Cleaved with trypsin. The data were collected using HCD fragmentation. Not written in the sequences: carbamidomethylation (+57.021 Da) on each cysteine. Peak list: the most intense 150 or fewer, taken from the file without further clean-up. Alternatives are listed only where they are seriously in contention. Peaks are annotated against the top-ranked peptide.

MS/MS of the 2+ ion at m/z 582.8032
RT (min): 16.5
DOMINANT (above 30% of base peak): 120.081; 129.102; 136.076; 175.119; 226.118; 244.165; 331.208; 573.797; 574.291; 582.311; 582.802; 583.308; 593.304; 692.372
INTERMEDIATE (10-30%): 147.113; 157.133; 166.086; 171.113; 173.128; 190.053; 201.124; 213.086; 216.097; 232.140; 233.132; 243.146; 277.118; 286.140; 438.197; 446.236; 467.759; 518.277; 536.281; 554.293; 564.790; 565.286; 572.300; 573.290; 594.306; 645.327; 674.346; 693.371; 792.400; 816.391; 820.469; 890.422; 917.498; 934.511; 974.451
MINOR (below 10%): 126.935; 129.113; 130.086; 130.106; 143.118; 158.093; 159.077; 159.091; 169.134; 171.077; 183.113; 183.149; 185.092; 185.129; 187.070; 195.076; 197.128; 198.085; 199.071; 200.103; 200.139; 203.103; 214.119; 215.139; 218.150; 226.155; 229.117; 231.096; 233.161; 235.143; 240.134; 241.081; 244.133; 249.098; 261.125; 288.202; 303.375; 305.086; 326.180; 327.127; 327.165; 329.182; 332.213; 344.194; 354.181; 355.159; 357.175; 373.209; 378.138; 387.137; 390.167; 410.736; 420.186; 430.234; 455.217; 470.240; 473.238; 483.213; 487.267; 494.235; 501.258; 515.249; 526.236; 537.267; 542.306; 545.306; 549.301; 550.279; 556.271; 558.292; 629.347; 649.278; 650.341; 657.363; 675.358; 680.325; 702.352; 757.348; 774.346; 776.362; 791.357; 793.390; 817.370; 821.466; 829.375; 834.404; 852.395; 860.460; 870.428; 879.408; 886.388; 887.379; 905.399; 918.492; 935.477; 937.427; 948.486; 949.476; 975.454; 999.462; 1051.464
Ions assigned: 593.30 y5, 692.37 y6, 331.21 y3, 573.80 precursor-H2O 2+, 582.80 precursor 2+, 574.29 precursor-NH3 2+, 120.08 imm(F), 583.31 precursor 2+ M+1, 175.12 y1, 554.29 b5-H2O, 820.47 y7, 934.51 y8, 446.24 y4, 693.37 y6 M+1, 243.15 internal NK, 572.30 b5, 467.76 y8 2+, 213.09 b2-H2O, 518.28 y9 2+, 816.39 b7-H2O, 232.14 y2, 594.31 y5 M+1, 216.10 internal TN, 410.74 y7 2+, 834.40 b7, 327.13 b3-H2O, 158.09 y1-NH3, 702.35 b6-NH3, 817.37 b7-NH3, 473.24 b4, 231.10 b2, 129.11 imm(R), 203.10 a2, 821.47 y7 M+1, 332.21 y3 M+1, 344.19 internal TNK, 326.18 internal TNK-H2O, 198.09 internal TN-H2O
Peptide candidates:
* ETNKVFDVGR - 0.99
Mods: none
Chemical formula: C50H81N15O17
Monoisotopic mass: 1163.5935 Da
Error: -1.4 ppm
Explained intensity: 46%
Cleavages seen: 9 of 9
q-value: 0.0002
Precursor neutral mass: 1163.592 Da
Residues whose order the peaks leave open: none